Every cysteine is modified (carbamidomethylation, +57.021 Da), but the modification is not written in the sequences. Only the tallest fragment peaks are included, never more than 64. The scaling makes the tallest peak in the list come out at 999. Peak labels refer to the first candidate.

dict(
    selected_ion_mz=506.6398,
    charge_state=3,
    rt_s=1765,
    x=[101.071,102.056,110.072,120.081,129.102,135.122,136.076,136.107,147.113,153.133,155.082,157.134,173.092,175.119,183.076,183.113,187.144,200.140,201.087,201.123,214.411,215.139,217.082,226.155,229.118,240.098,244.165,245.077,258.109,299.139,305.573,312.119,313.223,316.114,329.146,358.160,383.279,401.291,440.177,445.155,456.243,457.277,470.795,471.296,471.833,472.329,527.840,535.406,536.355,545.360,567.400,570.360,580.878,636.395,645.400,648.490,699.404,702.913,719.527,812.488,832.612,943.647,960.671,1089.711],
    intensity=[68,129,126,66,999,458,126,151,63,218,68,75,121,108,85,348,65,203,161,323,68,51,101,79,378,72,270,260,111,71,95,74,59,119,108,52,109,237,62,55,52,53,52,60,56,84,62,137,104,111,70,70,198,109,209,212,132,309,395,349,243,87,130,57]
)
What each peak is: {"y1 +K(+6)": 153.133, "y4 +GGK(+6)": 401.291, "y5 +K(+6)": 535.406, "y6 +L": 648.490, "y7 +A": 719.527, "y8 +L": 832.612, "y9 +Q": 960.671, "y10 +E": 1089.711, "y10 2+": 545.360, "y11 2+ +A": 580.878, "y12 2+ +E": 645.400, "y13 2+ +D": 702.913, "b2 +LD": 229.118, "b3 +E": 358.160, "y1-H2O": 135.122, "y1-NH3": 136.107, "y4-H2O": 383.279, "y9-NH3": 943.647, "y9-NH3 2+": 472.329, "y10-H2O 2+": 536.355, "y12-H2O 2+": 636.395, "a2": 201.123, "DEA internal": 316.114, "AEQ internal": 329.146, "DEAE internal": 445.155, "Imm-Q": 101.071, "Imm-E": 102.056}
Possible peptides:
- LDEAEQLALK(+6)GGK(+6)K(+6) (weak, 50%)
- LDEAEQIALK(+6)GGK(+6)K(+6) (weak, 50%)
Measured neutral mass: 1516.898 Da

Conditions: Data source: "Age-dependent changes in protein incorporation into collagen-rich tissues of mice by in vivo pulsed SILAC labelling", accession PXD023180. Species of origin: Mus musculus. Conditions of this sample: treatment: pulsed SILAC heavy lysine diet. Protease for the digest: trypsin. Method used for fragmentation: HCD.